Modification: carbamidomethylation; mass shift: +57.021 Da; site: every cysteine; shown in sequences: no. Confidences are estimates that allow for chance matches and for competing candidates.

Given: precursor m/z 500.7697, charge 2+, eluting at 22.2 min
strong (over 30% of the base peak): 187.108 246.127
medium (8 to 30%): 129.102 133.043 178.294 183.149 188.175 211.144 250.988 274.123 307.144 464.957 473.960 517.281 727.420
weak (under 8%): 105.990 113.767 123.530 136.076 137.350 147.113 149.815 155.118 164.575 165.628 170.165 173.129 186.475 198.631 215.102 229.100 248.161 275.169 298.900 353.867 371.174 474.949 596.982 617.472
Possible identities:
1) CLPLPICK	fairly high
Precursor error: +0.3 ppm
Protein: Nuclear pore complex protein Nup153 (ranbp2.L, A0A8J1MB46)
Residues: 513-520
Order not fixed by the main ion series: C1-L2, P5-I6
Assigned peaks: 147.113 is y1 +K | 307.144 is y2 +C | 517.281 is y4 +PI | 727.420 is y6 +PL | 274.123 is b2 +CL | 371.174 is b3 +P | 129.102 is y1-H2O | 133.043 is a1 | 246.127 is a2

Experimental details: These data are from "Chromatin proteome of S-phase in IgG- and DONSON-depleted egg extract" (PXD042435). Source species: Xenopus laevis. Sample conditions: material: egg extract replicating chromatin; fraction: band 03. Digestion enzyme: trypsin. Data were collected on Orbitrap Fusion Lumos.